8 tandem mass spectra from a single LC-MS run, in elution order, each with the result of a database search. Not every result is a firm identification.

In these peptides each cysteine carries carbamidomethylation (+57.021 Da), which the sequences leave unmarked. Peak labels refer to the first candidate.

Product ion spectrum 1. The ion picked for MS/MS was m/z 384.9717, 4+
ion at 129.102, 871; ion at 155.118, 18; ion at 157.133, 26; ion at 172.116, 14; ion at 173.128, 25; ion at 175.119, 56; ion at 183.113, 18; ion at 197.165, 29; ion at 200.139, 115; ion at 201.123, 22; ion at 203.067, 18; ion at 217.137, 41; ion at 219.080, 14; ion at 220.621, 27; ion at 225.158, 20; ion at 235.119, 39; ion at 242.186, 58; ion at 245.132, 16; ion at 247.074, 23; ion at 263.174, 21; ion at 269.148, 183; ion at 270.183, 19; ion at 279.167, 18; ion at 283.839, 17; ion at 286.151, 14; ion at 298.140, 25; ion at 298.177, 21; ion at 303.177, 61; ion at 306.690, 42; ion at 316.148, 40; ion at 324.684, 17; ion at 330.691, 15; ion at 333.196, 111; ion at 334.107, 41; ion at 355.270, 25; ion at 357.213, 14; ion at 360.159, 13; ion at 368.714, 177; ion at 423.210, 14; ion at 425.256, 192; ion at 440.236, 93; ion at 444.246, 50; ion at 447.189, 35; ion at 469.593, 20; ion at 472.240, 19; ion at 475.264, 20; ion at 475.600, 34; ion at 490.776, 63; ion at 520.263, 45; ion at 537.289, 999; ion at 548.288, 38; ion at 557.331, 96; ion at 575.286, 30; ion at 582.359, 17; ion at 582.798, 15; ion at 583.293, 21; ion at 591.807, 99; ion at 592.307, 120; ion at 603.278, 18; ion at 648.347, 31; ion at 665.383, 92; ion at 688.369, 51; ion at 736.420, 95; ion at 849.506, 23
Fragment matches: y1 +R (175.119), y2 +Q (303.177), y3 +H (440.236), y3++ (220.621), y4 +P (537.289), y4++ (269.148), y5 +K (665.383), y5++ (333.196), y6 +A (736.420), y6++ (368.714), y7 +L (849.506), y7++ (425.256), y7+++ (283.839), y8++ +M (490.776), y9++ +D (548.288), y10++ +S (591.807), y11++ +L (648.347), y12+++ +K (475.264), b2 +LK (242.186), b3 +L (355.270), b5 +SD (557.331), b5++ (279.167), b6 +M (688.369), y2-NH3 (286.151), y3-NH3 (423.210), y4-NH3 (520.263), y5-NH3++ (324.684), y10-H2O++ (582.798), y10-NH3++ (583.293), b2-NH3 (225.158), LS-CO internal (173.128), LS-H2O internal (183.113), AK internal (200.139), LS internal (201.123), SD internal (203.067), ML-CO internal (217.137), DM-CO internal (219.080), PH internal (235.119), ML internal (245.132), DM internal (247.074), LSD-H2O internal (298.140), LSD internal (316.148), SDM internal (334.107), DML internal (360.159), KLSD internal (444.246), LSDM internal (447.189), y12+++ M+1 (475.600), y10++ M+1 (592.307)
What it could be:
- LKLSDMLAKPHQR - 99%

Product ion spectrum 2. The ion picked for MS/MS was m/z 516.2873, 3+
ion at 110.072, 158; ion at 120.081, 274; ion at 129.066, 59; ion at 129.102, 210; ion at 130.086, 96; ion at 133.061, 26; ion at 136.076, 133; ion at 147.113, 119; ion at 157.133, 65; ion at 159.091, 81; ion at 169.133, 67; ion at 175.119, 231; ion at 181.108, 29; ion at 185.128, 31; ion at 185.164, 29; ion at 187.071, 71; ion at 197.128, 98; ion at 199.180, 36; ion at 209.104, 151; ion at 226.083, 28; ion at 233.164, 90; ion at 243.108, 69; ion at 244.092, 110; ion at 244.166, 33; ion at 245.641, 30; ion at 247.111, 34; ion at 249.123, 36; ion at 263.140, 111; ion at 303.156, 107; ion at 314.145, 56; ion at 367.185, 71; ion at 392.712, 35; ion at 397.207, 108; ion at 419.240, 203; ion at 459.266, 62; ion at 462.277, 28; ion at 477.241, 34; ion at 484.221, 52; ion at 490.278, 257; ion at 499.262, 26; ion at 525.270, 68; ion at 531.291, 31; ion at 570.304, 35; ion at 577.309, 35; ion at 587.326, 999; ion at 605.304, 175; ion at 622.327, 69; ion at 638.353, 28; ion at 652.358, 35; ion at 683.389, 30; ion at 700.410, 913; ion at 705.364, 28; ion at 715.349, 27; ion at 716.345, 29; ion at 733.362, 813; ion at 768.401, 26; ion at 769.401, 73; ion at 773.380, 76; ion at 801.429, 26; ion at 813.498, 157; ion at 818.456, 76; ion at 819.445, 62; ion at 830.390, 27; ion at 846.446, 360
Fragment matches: y1 +R (175.119), y4 +NAV (459.266), y6 +AG (587.326), y7 +L (700.410), y8 +I (813.498), b2 +HA (209.104), b4 +PL (419.240), b5 +A (490.278), b5++ (245.641), b6 +D (605.304), b6++ (303.156), b7 +Q (733.362), b7++ (367.185), b8 +I (846.446), y5-NH3 (499.262), y6-NH3 (570.304), y7-NH3 (683.389), b7-H2O (715.349), a2 (181.108), a6 (577.309), a7 (705.364), a8 (818.456), AG internal (129.066), LA-CO internal (157.133), LA internal (185.128), AD internal (187.071), AGN internal (243.108), DQ internal (244.092), AGNA internal (314.145), PLAD internal (397.207), PLADQ internal (525.270), PLADQI internal (638.353), Imm-H (110.072)
What it could be:
- HAPLADQILAGNAVR picked at isotope +1 - 90%

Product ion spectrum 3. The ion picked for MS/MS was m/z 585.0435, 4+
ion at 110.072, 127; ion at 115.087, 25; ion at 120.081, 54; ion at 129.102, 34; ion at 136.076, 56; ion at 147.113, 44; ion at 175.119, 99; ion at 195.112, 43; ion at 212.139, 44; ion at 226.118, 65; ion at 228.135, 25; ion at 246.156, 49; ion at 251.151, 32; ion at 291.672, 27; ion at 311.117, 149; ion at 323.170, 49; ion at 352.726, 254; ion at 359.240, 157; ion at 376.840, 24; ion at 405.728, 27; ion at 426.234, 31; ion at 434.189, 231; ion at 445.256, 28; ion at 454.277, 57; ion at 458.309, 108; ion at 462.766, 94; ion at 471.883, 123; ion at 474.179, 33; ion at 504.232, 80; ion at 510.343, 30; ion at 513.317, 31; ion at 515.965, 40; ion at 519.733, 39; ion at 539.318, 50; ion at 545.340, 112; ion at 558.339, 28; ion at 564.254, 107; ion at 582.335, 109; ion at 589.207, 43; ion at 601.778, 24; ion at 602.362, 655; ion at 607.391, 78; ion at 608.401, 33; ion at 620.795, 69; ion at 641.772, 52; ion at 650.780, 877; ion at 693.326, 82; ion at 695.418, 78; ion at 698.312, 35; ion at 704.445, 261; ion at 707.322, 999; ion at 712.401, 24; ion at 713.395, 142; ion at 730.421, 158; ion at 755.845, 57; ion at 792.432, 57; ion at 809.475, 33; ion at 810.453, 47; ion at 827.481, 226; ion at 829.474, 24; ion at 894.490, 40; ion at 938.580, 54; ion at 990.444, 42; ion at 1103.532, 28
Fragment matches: y1 +R (175.119), y2 +A (246.156), y3 +L (359.240), y4 +V (458.309), y5 +S (545.340), y6 +G (602.362), y7 +Q (730.421), y9++ +PP (462.766), b2 +(+42.01)-MH (311.117), b3 +Y (474.179), b4 +D (589.207), b8++ (519.733), b10++ +FD (650.780), b10+++ (434.189), b11++ +L (707.322), b11+++ (471.883), b12++ +P (755.845), b12+++ (504.232), y7-NH3 (713.395), y8-NH3 (810.453), y8-NH3++ (405.728), b10-H2O++ (641.772), b11-H2O++ (698.312), PP internal (195.112), PQ internal (226.118), PPQ internal (323.170), Imm-H (110.072), Imm-F (120.081), Imm-Y (136.076)
What it could be:
- (+42.01)-MHYDGHVRFDLPPQGSVLAR - 99%

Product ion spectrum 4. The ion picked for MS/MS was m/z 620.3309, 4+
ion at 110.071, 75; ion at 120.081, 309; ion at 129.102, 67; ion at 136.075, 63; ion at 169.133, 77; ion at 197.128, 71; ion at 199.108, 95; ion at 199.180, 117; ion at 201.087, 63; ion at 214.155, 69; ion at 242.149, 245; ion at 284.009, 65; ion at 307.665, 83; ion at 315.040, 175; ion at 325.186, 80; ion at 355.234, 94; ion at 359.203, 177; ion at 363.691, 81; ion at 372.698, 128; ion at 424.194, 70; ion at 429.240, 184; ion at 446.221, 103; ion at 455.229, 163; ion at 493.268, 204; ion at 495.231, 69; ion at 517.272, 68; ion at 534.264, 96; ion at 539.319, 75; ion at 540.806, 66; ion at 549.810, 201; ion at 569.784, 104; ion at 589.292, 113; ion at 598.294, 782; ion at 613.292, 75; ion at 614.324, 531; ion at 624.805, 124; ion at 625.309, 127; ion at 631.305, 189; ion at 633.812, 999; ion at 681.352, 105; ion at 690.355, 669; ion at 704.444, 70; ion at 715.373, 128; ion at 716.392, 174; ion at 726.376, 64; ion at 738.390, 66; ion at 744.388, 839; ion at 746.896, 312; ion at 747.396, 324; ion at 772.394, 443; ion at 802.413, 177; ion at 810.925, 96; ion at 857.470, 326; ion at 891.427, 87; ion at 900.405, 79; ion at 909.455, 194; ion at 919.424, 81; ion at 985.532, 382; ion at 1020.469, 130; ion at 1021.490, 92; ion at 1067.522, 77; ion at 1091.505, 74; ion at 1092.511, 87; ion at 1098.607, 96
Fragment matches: y3 +PSR (359.203), y5 +SA (517.272), y6 +P (614.324), y6++ (307.665), y7 +T (715.373), y8 +G (772.394), y9 +H (909.455), y9++ (455.229), y11 +GT (1067.522), y11++ (534.264), y12++ +A (569.784), y13++ +G (598.294), y14++ +A (633.812), y15++ +L (690.355), y16++ +L (746.896), y17++ +Q (810.925), y9-H2O++ (446.221), y13-H2O++ (589.292), y14-H2O++ (624.805), y15-H2O++ (681.352), y16-NH3++ (738.390), y17-NH3++ (802.413), TP internal (199.108), EA internal (201.087), LQ-CO internal (214.155), LQ internal (242.149), LLQ internal (355.234), Imm-H (110.071), y14-H2O++ M+1 (625.309), y16++ M+1 (747.396)
What it could be:
- (+42.01)-SKSEASLLQLLAGAGTHGTPSAPSR - 95%

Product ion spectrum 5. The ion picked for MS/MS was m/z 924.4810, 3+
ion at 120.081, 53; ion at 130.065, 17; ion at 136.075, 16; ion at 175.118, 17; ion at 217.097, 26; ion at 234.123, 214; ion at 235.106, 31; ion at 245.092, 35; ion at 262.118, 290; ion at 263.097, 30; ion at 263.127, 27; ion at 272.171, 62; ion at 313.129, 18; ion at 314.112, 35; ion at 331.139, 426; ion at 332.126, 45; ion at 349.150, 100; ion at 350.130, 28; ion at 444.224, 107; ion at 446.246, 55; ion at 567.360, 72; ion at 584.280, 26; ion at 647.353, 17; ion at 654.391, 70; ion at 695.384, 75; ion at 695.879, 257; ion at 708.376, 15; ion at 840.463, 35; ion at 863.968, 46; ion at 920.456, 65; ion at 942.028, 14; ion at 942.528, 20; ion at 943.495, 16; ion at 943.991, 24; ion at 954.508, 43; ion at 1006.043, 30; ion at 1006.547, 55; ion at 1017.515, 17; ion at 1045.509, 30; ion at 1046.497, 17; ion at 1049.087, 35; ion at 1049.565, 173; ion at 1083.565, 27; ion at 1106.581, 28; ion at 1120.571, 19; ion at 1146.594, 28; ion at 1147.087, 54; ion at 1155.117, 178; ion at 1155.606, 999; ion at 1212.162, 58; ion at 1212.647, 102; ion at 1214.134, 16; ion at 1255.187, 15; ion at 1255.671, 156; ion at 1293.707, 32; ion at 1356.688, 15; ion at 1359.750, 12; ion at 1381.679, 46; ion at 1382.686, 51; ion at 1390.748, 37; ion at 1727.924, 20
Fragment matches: y1 +R (175.118), y2 +P (272.171), y5 +PVV (567.360), y6 +S (654.391), y7 +W (840.463), y8 +N (954.508), y9 +Q(+0.98) (1083.565), y11 +PL (1293.707), y11++ (647.353), y12 +P (1390.748), y12++ (695.879), y16++ (863.968), y17++ +R (942.028), y19++ +GA (1006.043), y20++ +S (1049.565), y22++ +PD (1155.606), y23++ +L (1212.162), y24++ +S (1255.671), b2 +NF (262.118), b3 +S (349.150), b10 (1045.509), b14 (1381.679), y22-H2O++ (1146.594), y22-NH3++ (1147.087), b2-NH3 (245.092), b3-H2O (331.139), b3-NH3 (332.126), b4-H2O (444.224), a2 (234.123), a10 (1017.515), FS-H2O internal (217.097), FS internal (235.106), PDSGAR internal (584.280), Imm-F (120.081), y17++ M+1 (942.528), y19++ M+1 (1006.547), b14 M+1 (1382.686)
What it could be:
- NFSLPDSGARPPAAPPLQ(+0.98)NWSPVVPR - 90%
- NFSLPDSGARPPAAPPLQN(+0.98)WSPVVPR - 5%
The peaks do not settle the modification site.

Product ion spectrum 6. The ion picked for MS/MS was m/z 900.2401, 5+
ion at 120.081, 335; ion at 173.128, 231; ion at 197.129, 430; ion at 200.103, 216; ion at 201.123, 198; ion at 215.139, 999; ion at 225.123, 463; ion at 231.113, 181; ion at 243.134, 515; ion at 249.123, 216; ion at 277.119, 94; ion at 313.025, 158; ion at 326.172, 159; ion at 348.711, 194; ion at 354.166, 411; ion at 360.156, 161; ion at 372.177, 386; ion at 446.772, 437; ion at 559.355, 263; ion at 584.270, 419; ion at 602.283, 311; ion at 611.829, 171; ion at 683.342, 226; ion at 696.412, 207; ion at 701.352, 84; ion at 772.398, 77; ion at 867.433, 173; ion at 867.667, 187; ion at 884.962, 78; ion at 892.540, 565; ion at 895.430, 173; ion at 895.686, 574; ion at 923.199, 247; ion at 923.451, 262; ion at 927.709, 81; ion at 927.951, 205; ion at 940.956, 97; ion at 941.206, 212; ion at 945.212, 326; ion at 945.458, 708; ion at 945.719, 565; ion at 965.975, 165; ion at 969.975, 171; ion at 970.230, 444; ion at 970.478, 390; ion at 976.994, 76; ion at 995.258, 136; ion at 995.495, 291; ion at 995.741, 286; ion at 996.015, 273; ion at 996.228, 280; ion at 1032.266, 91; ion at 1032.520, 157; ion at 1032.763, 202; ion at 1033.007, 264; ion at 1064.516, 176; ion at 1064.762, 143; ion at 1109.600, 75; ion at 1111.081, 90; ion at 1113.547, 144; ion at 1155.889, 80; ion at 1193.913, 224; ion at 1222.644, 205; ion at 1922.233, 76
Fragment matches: y5 (559.355), y6 +H (696.412), y6++ (348.711), y8 +PV (892.540), y8++ (446.772), y11 +NTD (1222.644), y11++ (611.829), y18++ (976.994), y31+++ (1155.889), b2 +EL (243.134), b3 +E (372.177), y19-NH3++ (1032.520), b2-H2O (225.123), b3-H2O (354.166), b5-H2O (602.283), b6-H2O (701.352), b7-H2O (772.398), a2 (215.139), Imm-F (120.081)
What it could be:
- ELEFTVAQLEGQFHQENAKDTQGQTDVMVNTDPVHGLLTR picked at isotope +1 - 50%
- ELEFTVAQ(+0.98)LEGQFHQENAKDTQGQTDVMVNTDPVHGLLTR - 5%

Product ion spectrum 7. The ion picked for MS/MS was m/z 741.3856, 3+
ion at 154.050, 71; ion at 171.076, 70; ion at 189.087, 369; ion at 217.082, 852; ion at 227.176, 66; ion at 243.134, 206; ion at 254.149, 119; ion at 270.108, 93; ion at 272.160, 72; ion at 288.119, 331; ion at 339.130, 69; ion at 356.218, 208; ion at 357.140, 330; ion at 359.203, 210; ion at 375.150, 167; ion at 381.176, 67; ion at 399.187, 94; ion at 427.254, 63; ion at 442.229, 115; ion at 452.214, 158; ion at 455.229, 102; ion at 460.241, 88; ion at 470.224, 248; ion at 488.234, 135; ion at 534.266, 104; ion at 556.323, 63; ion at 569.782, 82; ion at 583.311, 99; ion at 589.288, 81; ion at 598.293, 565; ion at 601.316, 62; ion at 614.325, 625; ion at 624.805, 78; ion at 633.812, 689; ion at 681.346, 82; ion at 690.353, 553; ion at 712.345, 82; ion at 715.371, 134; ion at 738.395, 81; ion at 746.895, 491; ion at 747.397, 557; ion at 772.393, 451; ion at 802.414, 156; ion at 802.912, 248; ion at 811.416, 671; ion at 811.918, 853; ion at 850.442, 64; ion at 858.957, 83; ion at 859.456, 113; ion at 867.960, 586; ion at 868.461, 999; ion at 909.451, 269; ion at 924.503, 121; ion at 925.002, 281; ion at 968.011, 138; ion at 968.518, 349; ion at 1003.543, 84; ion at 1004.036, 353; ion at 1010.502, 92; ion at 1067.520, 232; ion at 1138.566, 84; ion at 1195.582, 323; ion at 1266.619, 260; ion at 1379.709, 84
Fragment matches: y3 +PSR (359.203), y6 +PSA (614.325), y7 +T (715.371), y8 +G (772.393), y9 +H (909.451), y9++ (455.229), y10 +T (1010.502), y11 +G (1067.520), y11++ (534.266), y12 +A (1138.566), y12++ (569.782), y13 +G (1195.582), y13++ (598.293), y14 +A (1266.619), y14++ (633.812), y15 +L (1379.709), y15++ (690.353), y16++ +L (746.895), y17++ +Q(+0.98) (811.416), y18++ +L (867.960), y19++ +L (924.503), y20++ +S (968.011), y21++ +A (1003.543), b2 +SE (217.082), b3 +A (288.119), b4 +S (375.150), b5 +L (488.234), b6 +L (601.316), y13-H2O++ (589.288), y14-H2O++ (624.805), y15-H2O++ (681.346), y17-H2O++ (802.414), y18-H2O++ (858.957), b3-H2O (270.108), b4-H2O (357.140), b5-H2O (470.224), b6-H2O (583.311), b7-H2O (712.345), a2 (189.087), a5 (460.241), LL internal (227.176), LQ(+0.98) internal (243.134), ASL-H2O internal (254.149), ASL internal (272.160), LLQ(+0.98) internal (356.218), Q(+0.98)LLA internal (427.254), y16++ M+1 (747.397), y17-H2O++ M+1 (802.912), y17++ M+1 (811.918), y18-H2O++ M+1 (859.456), y18++ M+1 (868.461)
What it could be:
- SEASLLQ(+0.98)LLAGAGTHGTPSAPSR - 99%

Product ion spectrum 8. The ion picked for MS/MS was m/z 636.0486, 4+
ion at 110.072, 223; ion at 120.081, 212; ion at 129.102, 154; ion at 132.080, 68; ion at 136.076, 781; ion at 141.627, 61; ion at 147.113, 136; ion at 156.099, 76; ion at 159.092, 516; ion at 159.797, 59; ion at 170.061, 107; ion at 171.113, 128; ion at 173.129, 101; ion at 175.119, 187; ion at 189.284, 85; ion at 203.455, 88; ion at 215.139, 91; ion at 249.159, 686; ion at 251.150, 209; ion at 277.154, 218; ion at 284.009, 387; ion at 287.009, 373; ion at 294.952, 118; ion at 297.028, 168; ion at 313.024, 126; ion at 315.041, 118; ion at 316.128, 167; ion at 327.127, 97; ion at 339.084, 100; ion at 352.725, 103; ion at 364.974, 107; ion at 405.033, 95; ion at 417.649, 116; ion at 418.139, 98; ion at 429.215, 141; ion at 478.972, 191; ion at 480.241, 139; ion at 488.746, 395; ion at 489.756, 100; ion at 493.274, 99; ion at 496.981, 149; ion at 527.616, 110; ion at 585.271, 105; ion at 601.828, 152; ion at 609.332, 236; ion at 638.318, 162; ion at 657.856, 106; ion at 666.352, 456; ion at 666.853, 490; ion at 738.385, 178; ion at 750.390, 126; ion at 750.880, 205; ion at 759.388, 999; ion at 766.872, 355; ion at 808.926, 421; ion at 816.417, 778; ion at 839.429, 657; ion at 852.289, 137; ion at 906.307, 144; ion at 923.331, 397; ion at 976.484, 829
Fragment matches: y1 +R (175.119), y5 (609.332), y6 +E (738.385), y7 +T (839.429), y8 +H (976.484), y8++ (488.746), y10++ +LL (601.828), y11++ +E (666.352), y12++ +W (759.388), y13++ +V (808.926), y12-H2O++ (750.390), y12-NH3++ (750.880), AV internal (171.113), YI-CO internal (249.159), LH internal (251.150), YI internal (277.154), WE internal (316.128), WEL internal (429.215), ELLH internal (493.274), Imm-H (110.072), Imm-Y (136.076), Imm-W (159.092), y11++ M+1 (666.853)
What it could be:
- (+43.01)-QCHQQEAVWELLHTEASYIR - 90%

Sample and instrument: Derived from Homo sapiens. Digestion enzyme: trypsin. Fragmentation by HCD.